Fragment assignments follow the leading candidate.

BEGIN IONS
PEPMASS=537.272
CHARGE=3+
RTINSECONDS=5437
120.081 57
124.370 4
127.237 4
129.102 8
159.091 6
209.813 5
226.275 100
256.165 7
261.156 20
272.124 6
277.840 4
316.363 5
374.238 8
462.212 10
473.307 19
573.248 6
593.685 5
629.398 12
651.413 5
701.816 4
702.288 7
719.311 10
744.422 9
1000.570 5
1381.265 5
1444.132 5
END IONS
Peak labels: 261.16 y2, 374.24 y3, 473.31 y4, 629.40 y6, 744.42 y7, 462.21 b3, 719.31 b5, 129.10 y1-H2O, 573.25 b4-NH3, 702.29 b5-NH3, 256.17 int GVV, 272.12 int DGV, 120.08 immonium F, 159.09 immonium W
Candidates, best first:
1) WFQQEFDGVVLNK (0.99)
Modified residues: none
Elemental formula: C76H108N18O21
Calculated mass: 1608.7936 Da
Explained intensity: 55%
Neutral mass: 1608.794 Da

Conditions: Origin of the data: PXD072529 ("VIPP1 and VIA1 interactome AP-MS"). The study covers Synechocystis sp. PCC 6803 and Chlamydomonas reinhardtii. Digitonin lysis, anti-VIPP1 (Protein A Dynabeads) or anti-FLAG M2 immunoprecipitation, SDS-PAGE, in-gel reduction, alkylation and trypsin digestion; nano-LC C18 with Orbitrap Exploris 480 FAIMS DDA or Orbitrap Astral DIA. Experimental condition: extract: co-immunoprecipitation eluate, in-gel trypsin digest. Digestion enzyme: trypsin. Fragmented using HCD.